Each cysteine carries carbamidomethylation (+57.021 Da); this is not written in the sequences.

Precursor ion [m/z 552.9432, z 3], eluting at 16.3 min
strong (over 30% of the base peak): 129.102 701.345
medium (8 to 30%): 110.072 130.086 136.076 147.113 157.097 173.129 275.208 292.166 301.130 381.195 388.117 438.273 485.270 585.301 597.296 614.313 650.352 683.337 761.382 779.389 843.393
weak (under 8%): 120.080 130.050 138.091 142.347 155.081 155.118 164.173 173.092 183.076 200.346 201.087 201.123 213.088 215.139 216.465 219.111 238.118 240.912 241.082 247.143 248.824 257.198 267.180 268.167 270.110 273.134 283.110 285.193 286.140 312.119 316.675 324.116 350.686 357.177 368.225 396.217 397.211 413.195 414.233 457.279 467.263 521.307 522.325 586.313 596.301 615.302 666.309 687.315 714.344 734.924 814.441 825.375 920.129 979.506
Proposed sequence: KGVEAESIEEM(ox)YKK [99%]
Modifications: oxidation on M11 | Monoisotopic mass: 1655.8076 Da | Mass error: +0.1 ppm | Explained intensity: 75% | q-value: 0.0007 | Residues the ladder does not order: K1-V3
What each peak is: y1 +K at 147.113, y2 +K at 275.208, y3 +Y at 438.273, y4 +M(ox) at 585.301, y5 +E at 714.344, y6 +E at 843.393, b3 +KGV at 285.193, b4 +E at 414.233, b5 +A at 485.270, b6 +E at 614.313, b7 +S at 701.345, b8 +I at 814.441, y1-H2O at 129.102, y1-NH3 at 130.086, y4-CH4SO at 521.307, y5-CH4SO at 650.352, y6-CH4SO at 779.389, y6-H2O at 825.375, y6-H2O++ at 413.195, y8-CH4SO at 979.506, b3-H2O at 267.180, b3-NH3 at 268.167, b4-H2O at 396.217, b4-NH3 at 397.211, b5-H2O at 467.263, b6-H2O at 596.301, b6-NH3 at 597.296, b7-H2O at 683.337, a3 at 257.198, a5 at 457.279, int GV at 157.097, int EA-CO at 173.092, int SI-CO at 173.129, int EA-H2O at 183.076, int EA at 201.087, int SI at 201.123, int GVE at 286.140, int YK at 292.166, int GVEA at 357.177, immonium Y at 136.076

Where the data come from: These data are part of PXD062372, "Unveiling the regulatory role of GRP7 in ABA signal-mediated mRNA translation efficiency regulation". Species: Arabidopsis thaliana. Conditions of this sample: material: seedlings, 3 days old; strain: Col-0; genotype: pACTIN2::FLAG-eL18y transgenic; extract: anti-FLAG immunoprecipitate; method: in-gel digest, nanoLC-MS/MS Q Exactive. The proteins were cleaved with trypsin. Fragmentation method: HCD.